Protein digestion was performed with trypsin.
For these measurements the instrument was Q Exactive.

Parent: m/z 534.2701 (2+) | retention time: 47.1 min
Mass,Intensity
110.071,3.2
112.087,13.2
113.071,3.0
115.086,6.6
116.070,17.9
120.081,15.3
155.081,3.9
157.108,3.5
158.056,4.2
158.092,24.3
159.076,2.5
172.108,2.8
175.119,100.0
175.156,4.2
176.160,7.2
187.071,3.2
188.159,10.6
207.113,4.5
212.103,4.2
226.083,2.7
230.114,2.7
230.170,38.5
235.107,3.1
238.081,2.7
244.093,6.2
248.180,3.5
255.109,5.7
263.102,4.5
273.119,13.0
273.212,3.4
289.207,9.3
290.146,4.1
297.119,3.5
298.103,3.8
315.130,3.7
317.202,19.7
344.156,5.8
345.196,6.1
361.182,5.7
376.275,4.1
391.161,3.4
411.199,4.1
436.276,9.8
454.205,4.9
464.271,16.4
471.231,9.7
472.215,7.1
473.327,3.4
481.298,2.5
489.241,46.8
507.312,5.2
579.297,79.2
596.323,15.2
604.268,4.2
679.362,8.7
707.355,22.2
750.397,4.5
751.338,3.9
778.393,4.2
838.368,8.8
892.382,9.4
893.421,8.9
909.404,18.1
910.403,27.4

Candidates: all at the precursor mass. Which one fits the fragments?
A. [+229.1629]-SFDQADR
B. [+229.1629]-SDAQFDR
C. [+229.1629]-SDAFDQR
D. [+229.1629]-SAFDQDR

A, sequence [+229.1629]-SFDQADR.

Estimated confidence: 99%
Explained peaks: 175.119 -> y1, 290.146 -> y2, 361.182 -> y3, 489.241 -> y4, 604.268 -> y5, 751.338 -> y6, 317.202 -> b1, 464.271 -> b2, 579.297 -> b3, 707.355 -> b4, 778.393 -> b5, 893.421 -> b6, 157.108 -> y1-H2O, 158.092 -> y1-NH3, 273.119 -> y2-NH3, 344.156 -> y3-NH3, 471.231 -> y4-H2O, 472.215 -> y4-NH3, 289.207 -> a1, 436.276 -> a2, 679.362 -> a4, 750.397 -> a5, 159.076 -> int. AD-CO, 187.071 -> int. AD, 235.107 -> int. FD-CO, 244.093 -> int. DQ, 263.102 -> int. FD, 315.130 -> int. DQA, 391.161 -> int. FDQ, 112.087 -> immonium R-NH3, 120.081 -> immonium F, 230.170 -> cleaved tag